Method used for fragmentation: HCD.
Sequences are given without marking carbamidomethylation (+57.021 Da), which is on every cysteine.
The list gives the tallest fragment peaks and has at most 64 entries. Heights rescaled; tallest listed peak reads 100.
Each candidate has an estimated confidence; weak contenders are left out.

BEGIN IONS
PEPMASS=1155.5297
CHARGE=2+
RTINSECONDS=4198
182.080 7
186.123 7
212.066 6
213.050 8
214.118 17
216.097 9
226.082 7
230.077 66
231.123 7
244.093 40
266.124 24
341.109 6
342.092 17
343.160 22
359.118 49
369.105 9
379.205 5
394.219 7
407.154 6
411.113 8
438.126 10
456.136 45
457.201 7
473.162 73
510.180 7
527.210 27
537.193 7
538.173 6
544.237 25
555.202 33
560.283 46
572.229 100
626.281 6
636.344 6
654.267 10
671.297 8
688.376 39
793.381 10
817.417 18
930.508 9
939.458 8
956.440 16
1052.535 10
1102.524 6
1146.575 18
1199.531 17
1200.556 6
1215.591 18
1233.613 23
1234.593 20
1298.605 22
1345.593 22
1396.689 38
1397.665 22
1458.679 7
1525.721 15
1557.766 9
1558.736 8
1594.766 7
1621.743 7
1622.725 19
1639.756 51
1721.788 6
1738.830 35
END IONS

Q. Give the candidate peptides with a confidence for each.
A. DNENVVNEYSSELEKHQLY
Posterior probability: 99%

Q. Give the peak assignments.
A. 572.229 is b5; 473.162 is b4; 230.077 is b2; 1639.756 is y13; 359.118 is b3; 560.283 is y4; 456.136 is b4-NH3; 244.093 is int. NE; 688.376 is y5; 1738.830 is y14; 555.202 is b5-NH3; 544.237 is a5; 266.124 is int. HQ; 1233.613 is y10; 343.160 is int. ENV; 1622.725 is y13-NH3; 1146.575 is y9; 817.417 is y6; 1215.591 is y10-H2O; 214.118 is int. NV; 342.092 is b3-NH3; 1525.721 is y12; 654.267 is b6-NH3; 216.097 is int. NE-CO; 930.508 is y7; 671.297 is b6; 213.050 is b2-NH3; 457.201 is int. NENV; 226.082 is int. NE-H2O; 394.219 is int. KHQ; 186.123 is int. NV-CO; 1621.743 is y13-H2O; 182.080 is y1; 1721.788 is y14-NH3; 212.066 is b2-H2O; 341.109 is b3-H2O; 407.154 is int. NEY; 379.205 is int. HQL

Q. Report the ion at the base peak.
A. The ion b5 accounts for m/z 572.229: the first 5 residues (DNENV), charge 1+.

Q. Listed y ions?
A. y1, y4, y5, y6, y7, y9, y10, y12, y13 and y14.

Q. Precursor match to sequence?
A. Since the calculated m/z is 1155.5297, the error works out to 0.0 ppm.